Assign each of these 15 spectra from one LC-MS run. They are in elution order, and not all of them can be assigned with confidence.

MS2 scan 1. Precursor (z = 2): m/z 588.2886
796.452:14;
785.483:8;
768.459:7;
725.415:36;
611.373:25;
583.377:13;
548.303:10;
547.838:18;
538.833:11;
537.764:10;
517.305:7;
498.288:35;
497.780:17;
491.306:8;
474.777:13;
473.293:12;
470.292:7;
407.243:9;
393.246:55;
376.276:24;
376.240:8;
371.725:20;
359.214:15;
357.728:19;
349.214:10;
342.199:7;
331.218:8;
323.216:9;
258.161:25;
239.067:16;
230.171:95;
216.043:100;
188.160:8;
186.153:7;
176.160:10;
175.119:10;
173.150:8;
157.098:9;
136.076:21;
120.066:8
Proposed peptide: [+229.1629]-ERLNAY[+79.9663]T - 0.98
Annotation: 120.07 = y1, 136.08 = imm(Y), 216.04 = imm(Y(ph)), 230.17 = whole tag, 331.22 = a1, 359.21 = b1, 371.73 = b4^2, 407.24 = b5^2, 498.29 = b2-NH3, 611.37 = b3-NH3, 725.42 = b4-NH3, 796.45 = b5-NH3

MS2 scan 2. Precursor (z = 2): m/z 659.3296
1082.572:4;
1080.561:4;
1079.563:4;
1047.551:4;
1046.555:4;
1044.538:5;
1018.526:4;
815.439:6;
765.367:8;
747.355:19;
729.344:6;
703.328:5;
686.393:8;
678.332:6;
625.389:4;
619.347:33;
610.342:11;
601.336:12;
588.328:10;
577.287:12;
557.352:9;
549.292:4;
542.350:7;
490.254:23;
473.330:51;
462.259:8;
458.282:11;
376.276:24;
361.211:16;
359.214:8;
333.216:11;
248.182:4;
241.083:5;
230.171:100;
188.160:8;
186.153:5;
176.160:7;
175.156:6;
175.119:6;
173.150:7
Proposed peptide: [+229.1629]-MESTS[+79.9663]PK[+229.1629] - 0.99
Annotation: 230.17 = whole tag, 333.22 = a1, 361.21 = b1, 376.28 = y1, 462.26 = a2, 473.33 = y2, 490.25 = b2, 542.35 = y3-H3PO4, 549.29 = a3, 577.29 = b3, 610.34 = precursor-H3PO4^2, 678.33 = b4, 747.36 = b5-H3PO4

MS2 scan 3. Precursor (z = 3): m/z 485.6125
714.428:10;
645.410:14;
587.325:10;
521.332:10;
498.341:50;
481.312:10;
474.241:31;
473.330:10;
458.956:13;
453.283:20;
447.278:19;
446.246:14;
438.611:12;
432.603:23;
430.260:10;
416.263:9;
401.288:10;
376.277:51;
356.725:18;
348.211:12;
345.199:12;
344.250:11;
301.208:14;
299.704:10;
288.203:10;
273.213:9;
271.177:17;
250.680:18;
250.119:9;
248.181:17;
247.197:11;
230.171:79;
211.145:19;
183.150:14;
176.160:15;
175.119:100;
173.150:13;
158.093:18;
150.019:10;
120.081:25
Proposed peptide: [+229.1629]-RRTS[+79.9663]FPLIR - 0.90; alternatively [+229.1629]-RRT[+79.9663]SFPLIR - 0.05
The doubt is over which residue is modified.
Annotation under the best match: 120.08 = imm(F), 158.09 = y1-NH3, 175.12 = y1, 230.17 = whole tag, 271.18 = y2-NH3, 288.20 = y2, 356.73 = b4-H3PO4^2, 401.29 = y3, 430.26 = b5-H3PO4^2, 481.31 = y4-NH3, 498.34 = y4, 645.41 = y5, 714.43 = y6-H3PO4

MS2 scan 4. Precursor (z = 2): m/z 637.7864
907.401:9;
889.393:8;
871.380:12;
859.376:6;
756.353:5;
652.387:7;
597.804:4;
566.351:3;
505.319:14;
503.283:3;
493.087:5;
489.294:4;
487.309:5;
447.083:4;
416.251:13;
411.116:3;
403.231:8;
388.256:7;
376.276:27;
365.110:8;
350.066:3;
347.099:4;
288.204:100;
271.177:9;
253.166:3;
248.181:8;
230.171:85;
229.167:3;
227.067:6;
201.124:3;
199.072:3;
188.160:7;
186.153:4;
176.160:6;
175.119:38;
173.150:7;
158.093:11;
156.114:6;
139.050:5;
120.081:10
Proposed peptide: [+229.1629]-WSS[+79.9663]SDDIR - 0.60; alternatively [+229.1629]-WSSS[+79.9663]DDIR - 0.35
The doubt is over which residue is modified.
Annotation under the best match: 158.09 = y1-NH3, 175.12 = y1, 230.17 = whole tag, 271.18 = y2-NH3, 288.20 = y2, 388.26 = a1, 403.23 = y3, 416.25 = b1, 503.28 = b2, 889.39 = b6-H3PO4

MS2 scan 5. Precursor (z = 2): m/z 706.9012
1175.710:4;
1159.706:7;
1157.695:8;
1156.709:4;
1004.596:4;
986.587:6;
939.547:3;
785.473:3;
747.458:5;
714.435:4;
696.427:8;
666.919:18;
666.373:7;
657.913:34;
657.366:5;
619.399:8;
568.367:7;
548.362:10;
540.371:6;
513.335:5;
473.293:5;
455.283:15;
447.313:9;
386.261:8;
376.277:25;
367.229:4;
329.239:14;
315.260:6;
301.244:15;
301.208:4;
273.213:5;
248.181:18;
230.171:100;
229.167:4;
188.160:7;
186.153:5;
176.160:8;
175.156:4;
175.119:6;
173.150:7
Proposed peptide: [+229.1629]-VGS[+79.9663]LQATAK[+229.1629] - 0.99
Annotation: 230.17 = whole tag, 301.24 = a1, 329.24 = b1, 376.28 = y1, 386.26 = b2, 447.31 = y2, 455.28 = b3-H3PO4, 548.36 = y3, 568.37 = b4-H3PO4, 619.40 = y4, 657.91 = precursor-H3PO4^2, 696.43 = b5-H3PO4, 747.46 = y5, 939.55 = b8-H3PO4, 986.59 = y8-H3PO4

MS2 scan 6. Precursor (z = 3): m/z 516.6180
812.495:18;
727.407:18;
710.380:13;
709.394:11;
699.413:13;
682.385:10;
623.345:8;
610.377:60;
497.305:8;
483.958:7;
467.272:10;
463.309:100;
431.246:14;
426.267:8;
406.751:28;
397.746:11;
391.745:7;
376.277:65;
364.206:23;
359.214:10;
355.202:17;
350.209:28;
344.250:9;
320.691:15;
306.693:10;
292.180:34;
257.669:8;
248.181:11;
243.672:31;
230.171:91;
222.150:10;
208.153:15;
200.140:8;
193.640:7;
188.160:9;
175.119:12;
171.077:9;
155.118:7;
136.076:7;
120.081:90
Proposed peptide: [+229.1629]-RGAS[+79.9663]GSIFSK[+229.1629] - 0.98
Annotation: 120.08 = imm(F), 193.64 = b1^2, 222.15 = b2^2, 230.17 = whole tag, 257.67 = b3^2, 292.18 = b4-H3PO4^2, 320.69 = b5-H3PO4^2, 364.21 = b6-H3PO4^2, 376.28 = y1, 426.27 = b2-NH3, 463.31 = y2, 483.96 = precursor-H3PO4^3, 497.31 = b3-NH3, 610.38 = y3, 727.41 = b6-H3PO4

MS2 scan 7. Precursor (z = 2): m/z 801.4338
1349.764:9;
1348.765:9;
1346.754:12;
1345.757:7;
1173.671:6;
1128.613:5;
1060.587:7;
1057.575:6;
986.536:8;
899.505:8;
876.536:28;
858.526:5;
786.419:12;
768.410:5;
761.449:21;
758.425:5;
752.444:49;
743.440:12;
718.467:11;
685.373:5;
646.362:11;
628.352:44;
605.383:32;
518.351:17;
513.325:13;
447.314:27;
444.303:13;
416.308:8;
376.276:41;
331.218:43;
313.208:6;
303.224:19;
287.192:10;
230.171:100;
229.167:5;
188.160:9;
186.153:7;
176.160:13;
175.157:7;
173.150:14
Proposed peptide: [+229.1629]-TIS[+79.9663]DGTISAAK[+229.1629] - 0.98
Annotation: 230.17 = whole tag, 303.22 = a1, 331.22 = b1, 376.28 = y1, 416.31 = a2, 444.30 = b2, 447.31 = y2, 513.33 = b3-H3PO4, 518.35 = y3, 605.38 = y4, 628.35 = b4-H3PO4, 685.37 = b5-H3PO4, 718.47 = y5, 752.44 = precursor-H3PO4^2, 786.42 = b6-H3PO4, 858.53 = y7-H2O, 876.54 = y7, 899.51 = b7-H3PO4, 986.54 = b8-H3PO4, 1057.58 = b9-H3PO4, 1060.59 = y9-H3PO4, 1128.61 = b10-H3PO4, 1173.67 = y10-H3PO4

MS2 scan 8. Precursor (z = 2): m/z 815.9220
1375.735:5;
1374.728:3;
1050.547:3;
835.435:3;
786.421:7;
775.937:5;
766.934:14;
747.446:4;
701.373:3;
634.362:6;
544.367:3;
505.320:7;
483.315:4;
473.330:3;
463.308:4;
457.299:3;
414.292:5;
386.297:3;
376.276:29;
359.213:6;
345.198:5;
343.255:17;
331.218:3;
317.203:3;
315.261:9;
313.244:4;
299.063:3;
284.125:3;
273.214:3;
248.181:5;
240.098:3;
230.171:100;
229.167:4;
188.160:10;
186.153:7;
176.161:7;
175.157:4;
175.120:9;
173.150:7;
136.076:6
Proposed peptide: [+229.1629]-LAS[+79.9663]TSDIEEK[+229.1629] - 0.95
Annotation: 230.17 = whole tag, 315.26 = a1, 343.26 = b1, 376.28 = y1, 386.30 = a2, 414.29 = b2, 483.32 = b3-H3PO4, 505.32 = y2, 634.36 = y3, 747.45 = y4, 766.93 = precursor-H3PO4^2, 786.42 = b6-H3PO4, 1050.55 = y7

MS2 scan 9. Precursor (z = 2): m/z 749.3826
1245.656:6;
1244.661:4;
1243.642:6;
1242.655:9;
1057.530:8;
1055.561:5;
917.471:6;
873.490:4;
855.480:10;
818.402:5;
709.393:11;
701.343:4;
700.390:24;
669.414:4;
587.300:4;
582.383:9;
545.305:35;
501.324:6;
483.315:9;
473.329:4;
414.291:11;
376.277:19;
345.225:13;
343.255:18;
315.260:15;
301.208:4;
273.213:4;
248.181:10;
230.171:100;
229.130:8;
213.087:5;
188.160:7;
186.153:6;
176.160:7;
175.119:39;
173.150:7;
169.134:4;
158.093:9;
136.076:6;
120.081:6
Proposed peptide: [+229.1629]-LAS[+79.9663]VSADAEVAR - 0.99
Annotation: 158.09 = y1-NH3, 175.12 = y1, 229.13 = y2-NH3, 230.17 = whole tag, 315.26 = a1, 343.26 = b1, 345.23 = y3, 414.29 = b2, 483.32 = b3-H3PO4, 545.31 = y5, 582.38 = b4-H3PO4, 669.41 = b5-H3PO4, 700.39 = precursor-H3PO4^2, 818.40 = y8, 855.48 = b7-H3PO4, 917.47 = y9, 1055.56 = b9-H3PO4, 1057.53 = y11-H3PO4

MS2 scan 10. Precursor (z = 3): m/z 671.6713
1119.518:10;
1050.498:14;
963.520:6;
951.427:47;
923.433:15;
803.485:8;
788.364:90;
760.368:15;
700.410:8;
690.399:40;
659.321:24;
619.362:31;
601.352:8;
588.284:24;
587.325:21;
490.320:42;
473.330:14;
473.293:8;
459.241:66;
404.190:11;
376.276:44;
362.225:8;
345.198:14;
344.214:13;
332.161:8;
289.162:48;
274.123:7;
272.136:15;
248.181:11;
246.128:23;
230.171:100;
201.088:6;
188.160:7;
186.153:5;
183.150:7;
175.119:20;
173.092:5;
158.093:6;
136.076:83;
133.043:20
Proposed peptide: [+229.1629]-NDEAEYVC[+57.0215]IAENK[+229.1629] - 0.99
Annotation: 133.04 = imm(C(cam)), 136.08 = imm(Y), 173.09 = int. EA-CO, 201.09 = int. EA, 230.17 = whole tag, 246.13 = int. C[+57.0215]I-CO, 274.12 = int. C[+57.0215]I, 344.21 = b1, 376.28 = y1, 459.24 = b2, 473.29 = y2-NH3, 490.32 = y2, 588.28 = b3, 601.35 = y3-H2O, 619.36 = y3, 659.32 = b4, 690.40 = y4, 760.37 = a5, 788.36 = b5, 803.49 = y5, 923.43 = a6, 951.43 = b6, 963.52 = y6, 1050.50 = b7

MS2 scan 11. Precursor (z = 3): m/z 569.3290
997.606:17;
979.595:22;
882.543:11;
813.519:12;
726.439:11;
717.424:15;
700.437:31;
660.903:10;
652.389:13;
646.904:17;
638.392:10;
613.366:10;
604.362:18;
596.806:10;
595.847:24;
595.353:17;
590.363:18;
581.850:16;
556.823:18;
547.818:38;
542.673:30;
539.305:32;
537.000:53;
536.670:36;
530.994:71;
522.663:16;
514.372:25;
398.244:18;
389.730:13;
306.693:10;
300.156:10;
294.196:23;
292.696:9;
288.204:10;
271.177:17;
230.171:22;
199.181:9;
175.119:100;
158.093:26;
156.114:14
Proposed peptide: [+229.1629]-S[+79.9663]RRPSLGELLLR - 0.75; alternatively [+229.1629]-SRRPS[+79.9663]LGELLLR - 0.20
The doubt is over which residue is modified.
Annotation under the best match: 158.09 = y1-NH3, 175.12 = y1, 230.17 = whole tag, 271.18 = y2-NH3, 288.20 = y2, 300.16 = int. LGE, 398.24 = b5-H3PO4^2, 514.37 = y4, 536.67 = precursor-H3PO4^3, 537.00 = precursor-H3PO4^3 isotope, 547.82 = b8-H3PO4^2, 596.81 = b8^2, 604.36 = b9-H3PO4^2, 660.90 = b10-H3PO4^2, 700.44 = y6, 813.52 = y7, 882.54 = y8-H2O, 979.60 = y9-H2O, 997.61 = y9

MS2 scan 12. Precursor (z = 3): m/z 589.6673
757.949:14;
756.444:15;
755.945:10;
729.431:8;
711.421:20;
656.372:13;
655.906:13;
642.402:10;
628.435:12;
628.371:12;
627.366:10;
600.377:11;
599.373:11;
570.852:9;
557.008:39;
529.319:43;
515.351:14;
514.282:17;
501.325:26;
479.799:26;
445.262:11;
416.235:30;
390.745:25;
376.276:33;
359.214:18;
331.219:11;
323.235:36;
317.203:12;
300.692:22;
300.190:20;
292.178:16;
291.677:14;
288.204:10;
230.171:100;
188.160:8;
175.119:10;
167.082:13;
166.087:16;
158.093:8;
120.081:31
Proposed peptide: [+229.1629]-EGILS[+79.9663]PSELRK[+229.1629] - 0.95
Annotation: 230.17 = whole tag, 323.24 = y3^2, 331.22 = a1, 359.21 = b1, 376.28 = y1, 416.24 = b2, 479.80 = y6^2, 501.33 = a3, 515.35 = y2-NH3, 529.32 = b3, 557.01 = precursor-H3PO4^3, 570.85 = y8-H3PO4^2, 628.44 = y3-NH3, 642.40 = b4, 655.91 = y10-H3PO4^2, 711.42 = b5-H3PO4

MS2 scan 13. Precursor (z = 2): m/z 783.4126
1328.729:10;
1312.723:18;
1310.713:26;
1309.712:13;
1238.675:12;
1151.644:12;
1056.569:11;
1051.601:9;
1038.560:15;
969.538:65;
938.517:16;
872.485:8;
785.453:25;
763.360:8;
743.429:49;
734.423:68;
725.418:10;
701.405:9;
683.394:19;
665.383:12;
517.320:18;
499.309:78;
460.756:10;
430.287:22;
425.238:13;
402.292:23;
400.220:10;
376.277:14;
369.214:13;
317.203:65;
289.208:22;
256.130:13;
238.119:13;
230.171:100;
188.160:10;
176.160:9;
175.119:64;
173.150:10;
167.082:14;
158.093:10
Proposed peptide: [+229.1629]-SIS[+79.9663]PSPSAILER - 0.98
Annotation: 158.09 = y1-NH3, 175.12 = y1, 230.17 = whole tag, 238.12 = int. PSA-H2O, 256.13 = int. PSA, 289.21 = a1, 317.20 = b1, 369.21 = int. PSAI, 400.22 = y3-NH3, 402.29 = a2, 430.29 = b2, 499.31 = b3-H3PO4, 683.39 = b5-H3PO4, 734.42 = precursor-H3PO4^2, 763.36 = b5-H2O, 785.45 = y7, 872.49 = y8, 938.52 = b8-H3PO4, 969.54 = y9, 1038.56 = y10-H3PO4, 1051.60 = b9-H3PO4, 1151.64 = y11-H3PO4

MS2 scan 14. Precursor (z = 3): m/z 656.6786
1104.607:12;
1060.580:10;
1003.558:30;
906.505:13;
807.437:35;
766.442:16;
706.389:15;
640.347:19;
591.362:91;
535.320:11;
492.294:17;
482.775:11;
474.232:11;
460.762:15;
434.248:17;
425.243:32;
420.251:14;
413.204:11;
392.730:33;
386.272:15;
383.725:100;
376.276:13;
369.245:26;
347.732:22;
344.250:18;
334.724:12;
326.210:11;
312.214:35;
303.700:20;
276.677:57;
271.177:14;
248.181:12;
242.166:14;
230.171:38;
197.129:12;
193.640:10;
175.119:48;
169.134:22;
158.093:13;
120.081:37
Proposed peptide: [+229.1629]-RPS[+79.9663]VDTPVTDVGFLR - 0.99
Annotation: 120.08 = imm(F), 158.09 = y1-NH3, 169.13 = int. PV-CO, 175.12 = y1, 193.64 = b1^2, 197.13 = int. PV, 230.17 = whole tag, 242.17 = b2^2, 271.18 = y2-NH3, 276.68 = b3-H3PO4^2, 326.21 = b4-H3PO4^2, 383.73 = b5-H3PO4^2, 386.27 = b1, 413.20 = int. VDTP, 434.25 = b6-H3PO4^2, 474.23 = b6-H2O^2, 482.78 = b7-H3PO4^2, 492.29 = y4, 591.36 = y5, 640.35 = b10-H3PO4^2, 706.39 = y6, 766.44 = b5-H3PO4, 807.44 = y7, 906.51 = y8, 1003.56 = y9, 1104.61 = y10

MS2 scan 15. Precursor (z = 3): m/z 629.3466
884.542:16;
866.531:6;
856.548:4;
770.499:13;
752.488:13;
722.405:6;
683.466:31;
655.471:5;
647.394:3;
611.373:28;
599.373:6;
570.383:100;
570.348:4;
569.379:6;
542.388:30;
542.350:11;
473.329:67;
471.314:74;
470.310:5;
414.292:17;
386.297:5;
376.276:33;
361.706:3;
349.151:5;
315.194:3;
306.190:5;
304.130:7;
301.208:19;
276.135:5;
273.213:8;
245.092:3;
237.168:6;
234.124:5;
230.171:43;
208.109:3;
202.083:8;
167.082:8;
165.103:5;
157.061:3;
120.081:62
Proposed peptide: [+229.1629]-ALGVISNFQSS[+79.9663]PK[+229.1629] - 0.95; alternatively [+229.1629]-ALGVISNFQS[+79.9663]SPK[+229.1629] - 0.05
The doubt is over which residue is modified.
Annotation under the best match: 120.08 = imm(F), 202.08 = int. SN, 230.17 = whole tag, 237.17 = y2^2, 273.21 = a1, 276.14 = int. FQ, 301.21 = b1, 315.19 = y4-H3PO4^2, 349.15 = int. SNF, 376.28 = y1, 386.30 = a2, 414.29 = b2, 471.31 = b3, 473.33 = y2, 542.35 = y3-H3PO4, 542.39 = a4, 570.38 = b4, 655.47 = a5, 683.47 = b5, 752.49 = b6-H2O, 770.50 = b6, 856.55 = a7, 866.53 = b7-H2O, 884.54 = b7

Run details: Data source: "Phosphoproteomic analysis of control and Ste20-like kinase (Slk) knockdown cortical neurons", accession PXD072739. The sample was sourced from Mus musculus. Protein digestion was performed with trypsin. Note that the data were acquired on Q Exactive with HCD fragmentation.